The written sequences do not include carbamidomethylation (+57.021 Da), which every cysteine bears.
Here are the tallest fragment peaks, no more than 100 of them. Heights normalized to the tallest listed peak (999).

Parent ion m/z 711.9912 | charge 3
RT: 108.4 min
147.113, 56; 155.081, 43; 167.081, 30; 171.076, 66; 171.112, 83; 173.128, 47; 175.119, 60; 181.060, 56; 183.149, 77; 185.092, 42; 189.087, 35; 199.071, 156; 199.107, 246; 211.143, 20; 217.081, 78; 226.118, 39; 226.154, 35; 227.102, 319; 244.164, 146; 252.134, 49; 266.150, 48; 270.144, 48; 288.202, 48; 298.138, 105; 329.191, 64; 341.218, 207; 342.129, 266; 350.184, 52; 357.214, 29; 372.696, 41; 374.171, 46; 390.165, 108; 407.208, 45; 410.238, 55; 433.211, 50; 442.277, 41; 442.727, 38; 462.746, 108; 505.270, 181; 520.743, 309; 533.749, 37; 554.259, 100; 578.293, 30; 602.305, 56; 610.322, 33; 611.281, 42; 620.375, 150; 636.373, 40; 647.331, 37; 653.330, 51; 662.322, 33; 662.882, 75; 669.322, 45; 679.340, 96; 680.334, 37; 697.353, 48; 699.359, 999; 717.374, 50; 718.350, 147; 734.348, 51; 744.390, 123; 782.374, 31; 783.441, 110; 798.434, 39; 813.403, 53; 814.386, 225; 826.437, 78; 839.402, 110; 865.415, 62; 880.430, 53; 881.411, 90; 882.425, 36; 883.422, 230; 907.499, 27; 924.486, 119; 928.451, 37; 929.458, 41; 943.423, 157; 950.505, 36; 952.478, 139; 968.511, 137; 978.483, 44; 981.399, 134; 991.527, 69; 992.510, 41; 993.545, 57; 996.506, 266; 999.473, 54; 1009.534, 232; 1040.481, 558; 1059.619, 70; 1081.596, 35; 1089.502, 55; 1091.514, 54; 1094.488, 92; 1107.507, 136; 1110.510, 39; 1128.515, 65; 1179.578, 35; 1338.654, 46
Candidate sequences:
1. TSPSRDS(+79.97)LGLPEDPCLGPR: tentative
2. TS(+79.97)PSRDSLGLPEDPCLGPR: doubtful
3. TSPS(+79.97)RDSLGLPEDPCLGPR: doubtful
4. T(+79.97)SPSRDSLGLPEDPCLGPR: doubtful
The fragments leave the site open.
Matched peaks (top candidate): 171.076 b2-H2O | 175.119 y1 | 189.087 b2 | 329.191 y3 | 342.129 internal-PED | 350.184 y6++ | 442.277 y4 | 520.743 y9++ | 602.305 y5 | 653.330 y12-H2O++ | 669.322 b13-H3PO4++ | 679.340 prec-H3PO4+++ | 699.359 y6 | 814.386 y7 | 881.411 y15++ | 883.422 b9-H3PO4 | 943.423 y8 | 981.399 b9 | 996.506 b10-H3PO4 | 1040.481 y9 | 1094.488 b10

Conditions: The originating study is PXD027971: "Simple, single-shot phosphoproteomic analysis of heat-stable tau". The study covers Macaca mulatta and Rattus norvegicus. Recorded for this sample: material: dorsolateral prefrontal cortex; time: 25.3 years of age; age group: aged; extract: heat-stable fraction, TiO2 phosphopeptide enrichment. Peptides were produced with trypsin as the protease. Recorded on Q Exactive.